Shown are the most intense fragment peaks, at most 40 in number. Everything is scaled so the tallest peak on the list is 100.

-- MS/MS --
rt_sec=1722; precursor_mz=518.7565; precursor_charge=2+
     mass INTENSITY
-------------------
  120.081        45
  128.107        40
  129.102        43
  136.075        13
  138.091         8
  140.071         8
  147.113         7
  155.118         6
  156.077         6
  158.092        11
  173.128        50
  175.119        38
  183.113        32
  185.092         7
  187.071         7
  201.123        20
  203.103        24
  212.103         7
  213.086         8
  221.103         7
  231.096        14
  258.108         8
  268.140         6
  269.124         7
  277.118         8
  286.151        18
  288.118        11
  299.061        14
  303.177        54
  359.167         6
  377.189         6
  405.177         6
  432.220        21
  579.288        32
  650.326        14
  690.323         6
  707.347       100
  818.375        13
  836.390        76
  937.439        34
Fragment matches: y(1) = 175.12; y(2) = 303.18; y(3) = 432.22; y(4) = 579.29; y(5) = 650.33; y(6) = 707.35; y(7) = 836.39; y(8) = 937.44; b(2) = 201.12; y(1)-NH3 = 158.09; y(2)-NH3 = 286.15; y(6)-NH3 = 690.32; y(7)-H2O = 818.38; b(2)-H2O = 183.11; a(2) = 173.13; internal-EG = 187.07; internal-TE-CO = 203.10; internal-TE-H2O = 213.09; internal-TE = 231.10; internal-EQ = 258.11; internal-FE = 277.12; internal-TEG = 288.12; internal-FEQ = 405.18; Imm-F = 120.08
ID: VTEGAFEQR (99%)
Modifications: none; Chemical formula: C44H69N13O16; Monoisotopic mass: 1035.4985 Da; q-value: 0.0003; Measured neutral mass: 1035.498 Da; Stretches of unproven order: none

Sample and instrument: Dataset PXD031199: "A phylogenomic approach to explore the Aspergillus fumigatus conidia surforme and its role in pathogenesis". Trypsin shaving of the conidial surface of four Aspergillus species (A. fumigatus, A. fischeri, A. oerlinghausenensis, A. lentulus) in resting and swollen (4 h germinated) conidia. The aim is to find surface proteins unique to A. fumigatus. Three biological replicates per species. The sample: material: conidial surface peptides (trypsin shaving); medium: potato dextrose agar. Digestion enzyme: trypsin. Which instrument? Q Exactive HF.